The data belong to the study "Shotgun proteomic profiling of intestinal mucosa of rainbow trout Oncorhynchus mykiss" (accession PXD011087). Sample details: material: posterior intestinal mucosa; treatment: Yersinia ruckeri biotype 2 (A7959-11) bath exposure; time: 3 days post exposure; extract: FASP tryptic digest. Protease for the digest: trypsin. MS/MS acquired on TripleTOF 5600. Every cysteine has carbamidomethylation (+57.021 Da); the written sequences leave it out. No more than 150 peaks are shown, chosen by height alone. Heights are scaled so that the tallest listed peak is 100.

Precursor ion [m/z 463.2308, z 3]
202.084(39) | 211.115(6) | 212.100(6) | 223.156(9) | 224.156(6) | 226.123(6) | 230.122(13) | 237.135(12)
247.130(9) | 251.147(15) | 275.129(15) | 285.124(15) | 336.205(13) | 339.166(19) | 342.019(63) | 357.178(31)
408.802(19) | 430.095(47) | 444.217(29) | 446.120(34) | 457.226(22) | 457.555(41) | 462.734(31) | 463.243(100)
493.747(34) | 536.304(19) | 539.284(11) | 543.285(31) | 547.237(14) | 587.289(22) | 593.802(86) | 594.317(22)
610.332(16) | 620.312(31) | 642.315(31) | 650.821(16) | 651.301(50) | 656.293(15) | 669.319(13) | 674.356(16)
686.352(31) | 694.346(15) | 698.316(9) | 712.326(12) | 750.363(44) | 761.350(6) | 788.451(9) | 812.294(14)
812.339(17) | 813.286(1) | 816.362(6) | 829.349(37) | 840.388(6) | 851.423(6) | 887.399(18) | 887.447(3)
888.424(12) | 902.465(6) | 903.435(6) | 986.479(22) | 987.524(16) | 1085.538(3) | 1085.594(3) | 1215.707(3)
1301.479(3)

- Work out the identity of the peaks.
  651.30 -> y5 | 750.36 -> y6 | 444.22 -> y7++ | 986.48 -> y8 | 493.75 -> y8++ | 1085.54 -> y9 | 543.29 -> y9++ | 593.80 -> y10++ | 650.82 -> y11++ | 202.08 -> b2 | 642.32 -> y11-NH3++ | 285.12 -> b3-H2O | 620.31 -> b6-H2O | 457.23 -> precursor-H2O+++ | 457.56 -> precursor-NH3+++ | 694.35 -> precursor++ | 237.14 -> int. VH | 336.21 -> int. VVH

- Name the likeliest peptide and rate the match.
  SNTVVHVWM[+15.9949]GNK, firm, 98%